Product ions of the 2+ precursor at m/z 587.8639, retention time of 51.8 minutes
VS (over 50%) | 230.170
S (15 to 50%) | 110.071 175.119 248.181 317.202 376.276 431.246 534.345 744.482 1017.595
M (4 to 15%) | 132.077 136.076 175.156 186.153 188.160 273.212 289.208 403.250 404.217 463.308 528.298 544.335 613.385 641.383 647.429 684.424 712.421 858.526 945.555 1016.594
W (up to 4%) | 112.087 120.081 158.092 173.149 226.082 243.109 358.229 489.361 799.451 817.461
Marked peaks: 376.276 -> y1 +K(tmt), 463.308 -> y2 +S, 534.345 -> y3 +A, 647.429 -> y4 +L, 744.482 -> y5 +P, 858.526 -> y6 +N, 317.202 -> b1 +(tmt)-S, 431.246 -> b2 +N, 528.298 -> b3 +P, 641.383 -> b4 +L, 712.421 -> b5 +A, 799.451 -> b6 +S, 289.208 -> a1, 403.250 -> a2, 613.385 -> a4, 684.424 -> a5, 230.170 -> whole tag
Candidate: (tmt)-SNPLASK(tmt)
Estimated probability: 0.99
Modified residues: a TMT 6/10/11-plex tag on the N-terminus and a TMT 6/10/11-plex tag on K7 | Precursor mass error: +0.8 ppm | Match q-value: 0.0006 | Source protein: WD repeat and FYVE domain-containing protein 3 (WDFY3, Q8IZQ1) | Protein positions: 1440-1446 | Protein's organism: Homo sapiens | Precursor neutral mass: 1173.713 Da | Residues the ladder does not order: none

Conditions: organism=Homo sapiens. The sample: strain: HUDEP2; material: cells; mixed conditions: wild type and HBB knockout. The peptides come from proteins digested with trypsin. Which instrument and fragmentation? LTQ Orbitrap and HCD.